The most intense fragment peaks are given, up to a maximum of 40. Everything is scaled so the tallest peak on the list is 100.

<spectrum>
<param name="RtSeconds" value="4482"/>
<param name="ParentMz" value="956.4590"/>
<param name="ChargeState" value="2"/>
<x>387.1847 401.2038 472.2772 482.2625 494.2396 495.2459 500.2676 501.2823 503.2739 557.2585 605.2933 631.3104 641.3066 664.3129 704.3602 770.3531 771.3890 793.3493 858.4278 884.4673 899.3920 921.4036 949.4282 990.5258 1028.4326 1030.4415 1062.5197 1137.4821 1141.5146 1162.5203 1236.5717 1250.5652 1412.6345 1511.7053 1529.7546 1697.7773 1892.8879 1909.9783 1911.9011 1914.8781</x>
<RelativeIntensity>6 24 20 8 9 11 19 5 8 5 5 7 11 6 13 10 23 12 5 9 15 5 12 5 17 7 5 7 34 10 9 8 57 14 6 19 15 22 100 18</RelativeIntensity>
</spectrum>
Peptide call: EAYQIAC(+71.04)LGVTDTDWR
Certainty: 90%
Molecular formula: C83H126N22O28S
Intensity explained: 24%
Cleavages seen: 5 of 15
Protein match: Intraflagellar transport protein 122 homolog (IFT122, Q9HBG6)
Position in protein: 632-647
Order not fixed by the main ion series: E1-I5, G9-V10, T11-R16
Annotation: 605.2933: b5 | 793.3493: y6 | 949.4282: y8 | 1062.5197: y9 | 1236.5717: y10 | 1911.9011: p
Another precursor seems to contribute: TLADVNGVIEEEFTM(+15.99)AR [z=2] - 401.2038: b4 | 494.2396: y4 | 641.3066: y5 | 770.3531: y6 | 899.3920: y7 | 1028.4326: y8 | 1141.5146: y9

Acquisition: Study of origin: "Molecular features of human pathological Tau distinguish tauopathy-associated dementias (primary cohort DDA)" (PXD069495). The sample under study is from Homo sapiens. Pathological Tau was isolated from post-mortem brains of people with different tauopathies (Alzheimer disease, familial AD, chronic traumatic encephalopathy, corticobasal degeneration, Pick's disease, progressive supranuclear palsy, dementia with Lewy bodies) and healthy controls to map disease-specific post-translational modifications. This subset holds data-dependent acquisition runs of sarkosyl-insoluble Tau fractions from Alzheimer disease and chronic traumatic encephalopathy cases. Conditions of this sample: material: cerebral cortex; clinical group: chronic traumatic encephalopathy; extract: sarkosyl-insoluble fraction. Digestion: trypsin. Acquired on timsTOF Pro.